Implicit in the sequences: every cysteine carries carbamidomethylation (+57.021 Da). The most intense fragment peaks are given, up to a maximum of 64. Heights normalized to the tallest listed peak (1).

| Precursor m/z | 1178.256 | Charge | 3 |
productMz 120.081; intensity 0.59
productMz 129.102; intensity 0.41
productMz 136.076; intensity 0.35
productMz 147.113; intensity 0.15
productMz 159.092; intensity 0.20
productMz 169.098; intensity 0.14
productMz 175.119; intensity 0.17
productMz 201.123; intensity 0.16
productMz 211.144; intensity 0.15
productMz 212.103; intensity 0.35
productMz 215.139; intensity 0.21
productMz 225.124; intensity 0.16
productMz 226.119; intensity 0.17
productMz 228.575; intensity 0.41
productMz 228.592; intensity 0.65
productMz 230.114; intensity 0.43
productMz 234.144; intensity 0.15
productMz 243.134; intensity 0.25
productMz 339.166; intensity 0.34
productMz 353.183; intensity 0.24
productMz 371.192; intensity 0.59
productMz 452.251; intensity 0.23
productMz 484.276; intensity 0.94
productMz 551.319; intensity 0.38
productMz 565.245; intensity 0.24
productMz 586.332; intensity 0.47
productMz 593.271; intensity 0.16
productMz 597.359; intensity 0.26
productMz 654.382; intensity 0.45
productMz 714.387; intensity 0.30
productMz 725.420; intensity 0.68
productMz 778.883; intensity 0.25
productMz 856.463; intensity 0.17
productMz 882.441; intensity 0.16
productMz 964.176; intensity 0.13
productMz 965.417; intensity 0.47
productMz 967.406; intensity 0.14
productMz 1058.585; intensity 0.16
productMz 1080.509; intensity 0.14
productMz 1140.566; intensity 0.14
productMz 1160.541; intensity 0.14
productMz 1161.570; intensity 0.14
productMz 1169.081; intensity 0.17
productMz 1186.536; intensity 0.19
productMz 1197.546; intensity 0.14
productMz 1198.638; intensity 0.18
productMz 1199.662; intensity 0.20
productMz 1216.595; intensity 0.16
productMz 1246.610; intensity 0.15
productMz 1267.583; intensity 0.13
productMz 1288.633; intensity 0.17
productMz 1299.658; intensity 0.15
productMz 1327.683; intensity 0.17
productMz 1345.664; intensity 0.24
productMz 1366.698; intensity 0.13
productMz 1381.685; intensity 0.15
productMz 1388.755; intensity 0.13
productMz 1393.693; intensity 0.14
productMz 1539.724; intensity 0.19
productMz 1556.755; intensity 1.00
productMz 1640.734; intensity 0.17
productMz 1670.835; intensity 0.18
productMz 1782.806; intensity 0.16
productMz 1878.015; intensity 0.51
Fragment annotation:
m/z 1556.755: y16
m/z 484.276: b4
m/z 725.420: b7
m/z 371.192: b3
m/z 965.417: y10
m/z 654.382: b6
m/z 230.114: int. TQ
m/z 129.102: y1-H2O
m/z 212.103: int. PN
m/z 597.359: b5
m/z 243.134: b2
m/z 778.883: y16++
m/z 565.245: y5
m/z 353.183: b3-H2O
m/z 1345.664: y14
m/z 215.139: a2
m/z 1539.724: y16-NH3
m/z 226.119: int. GPA
m/z 1288.633: y13
m/z 856.463: b8
m/z 225.124: b2-H2O
m/z 1299.658: b12
m/z 234.144: y2
m/z 211.144: int. LP
m/z 147.113: y1
m/z 169.098: int. PA
Possible peptides:
* (ac)-VTQILGAMESQVGGGPAGPALPNGPLLGTNGATDDSK | 0.90
Modified residues: acetylation on the N-terminus
Formula: C150H246N42O54S
Intensity explained: 50%
Taxon: Homo sapiens
Neutral mass: 3531.746 Da
Order taken from the database: V1-T2, E9-V12, G13-L21, P22-N23, P25-L27, G28-A32, T33-D35

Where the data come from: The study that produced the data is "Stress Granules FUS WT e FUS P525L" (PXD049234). The sample derives from Homo sapiens. Sample conditions: material: stress granule immunoprecipitate; genotype: FUS P525L; treatment: anti-GFP pull-down (GFP-G3BP1); stress: sodium arsenite 0.5 mM. Proteolysis was carried out with trypsin. Fragment spectra were generated by HCD and measured on Orbitrap Exploris 480.